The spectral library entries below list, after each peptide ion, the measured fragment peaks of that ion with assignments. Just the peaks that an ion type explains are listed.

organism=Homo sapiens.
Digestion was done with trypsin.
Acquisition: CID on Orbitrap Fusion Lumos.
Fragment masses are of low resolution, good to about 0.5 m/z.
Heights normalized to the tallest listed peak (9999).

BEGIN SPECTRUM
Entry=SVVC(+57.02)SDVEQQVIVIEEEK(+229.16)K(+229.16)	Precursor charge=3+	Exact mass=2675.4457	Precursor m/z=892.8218
ProductMz  INTENSITY  Annotation
--------------------------------
561.0      1052       y5++
617.4      716        y6++
630.4      525        b6-H2O+
667.0      1255       y7++
723.6      1599       y8++
729.3      514        b7-H2O+
747.4      480        b7+
773.2      1182       y9++
797.9      3454       y16+++
830.9      9999       y17+++
837.1      1443       y10++
876.4      514        b8+
901.2      1803       y11++
965.8      8173       y12++
1015.2     3069       y13++
1072.8     3474       y14++
1116.4     7655       y15++
1196.4     5722       y16++
1245.8     1887       y17++
END SPECTRUM
How sure: 99%

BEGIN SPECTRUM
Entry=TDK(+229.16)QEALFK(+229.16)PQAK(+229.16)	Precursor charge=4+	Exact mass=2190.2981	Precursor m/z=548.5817
ProductMz  INTENSITY  Annotation
--------------------------------
336.8      1573       y4++
376.3      1662       y1+
416.3      1750       b5++
507.4      9999       b9+++
539.8      4604       b10+++
645.5      4790       y7++
672.4      5468       y4+
673.5      2206       y4+ iso1
681.1      4023       y8++
760.6      2734       b9++
END SPECTRUM
How sure: 99%

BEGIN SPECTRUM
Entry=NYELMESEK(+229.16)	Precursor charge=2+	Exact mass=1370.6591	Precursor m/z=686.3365
ProductMz  INTENSITY  Annotation
--------------------------------
376.2      6445       y1+
407.1      1449       b3+
505.3      3095       y2+
520.2      1543       b4+
592.3      6327       y3+
593.3      1295       y3+ iso1
651.4      4951       b5+
677.5      9999       parent-H2O++
721.4      3110       y4+
780.3      2462       b6+
852.3      3735       y5+
867.3      1305       b7+
965.5      1863       y6+
996.4      3628       b8+
997.4      1205       b8+ iso1
END SPECTRUM
How sure: 99%